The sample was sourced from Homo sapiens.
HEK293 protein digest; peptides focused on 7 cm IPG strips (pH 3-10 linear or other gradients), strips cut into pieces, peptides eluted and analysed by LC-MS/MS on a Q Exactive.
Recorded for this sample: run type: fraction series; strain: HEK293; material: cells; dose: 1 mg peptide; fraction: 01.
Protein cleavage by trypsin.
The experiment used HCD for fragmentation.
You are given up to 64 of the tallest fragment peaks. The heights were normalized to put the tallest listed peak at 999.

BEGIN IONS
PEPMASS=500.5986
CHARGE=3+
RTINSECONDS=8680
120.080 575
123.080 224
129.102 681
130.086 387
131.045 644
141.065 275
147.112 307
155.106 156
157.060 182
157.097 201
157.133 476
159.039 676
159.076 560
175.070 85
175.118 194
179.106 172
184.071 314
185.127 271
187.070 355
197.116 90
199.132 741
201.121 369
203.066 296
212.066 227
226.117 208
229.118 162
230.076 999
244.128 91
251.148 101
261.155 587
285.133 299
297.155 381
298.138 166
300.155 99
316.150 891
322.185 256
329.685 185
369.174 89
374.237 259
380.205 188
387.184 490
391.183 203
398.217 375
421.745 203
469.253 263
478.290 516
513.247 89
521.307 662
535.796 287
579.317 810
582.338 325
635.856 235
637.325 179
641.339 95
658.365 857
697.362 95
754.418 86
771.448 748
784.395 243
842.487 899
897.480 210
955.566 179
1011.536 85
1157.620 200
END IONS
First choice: (+43.01)-DALSDLALHFLNK (confidence 99%)
Molecular formula: C67H106N18O21; Monoisotopic mass: 1498.7780 Da; Intensity explained: 74%; Organism: Homo sapiens; Measured neutral mass: 1498.774 Da
Assigned peaks:
147.112	y1 +K
261.155	y2 +N
374.237	y3 +L
521.307	y4 +F
658.365	y5 +H
329.685	y5++
771.448	y6 +L
842.487	y7 +A
421.745	y7++
955.566	y8 +L
478.290	y8++
535.796	y9++ +D
1157.620	y10 +S
579.317	y10++
635.856	y11++ +L
159.039	b1 +(+43.01)-D
230.076	b2 +A
129.102	y1-H2O
130.086	y1-NH3
244.128	y2-NH3
641.339	y5-NH3
754.418	y6-NH3
212.066	b2-H2O
131.045	a1
157.133	internal AL-CO
175.070	internal SD-CO
185.127	internal AL
201.121	internal LS
203.066	internal SD
229.118	internal DL
251.148	internal LH
285.133	internal HF
298.138	internal LSD-H2O
300.155	internal DLA
316.150	internal LSD
322.185	internal ALH
387.184	internal ALSD
398.217	internal LHF
469.253	internal ALHF
120.080	immonium F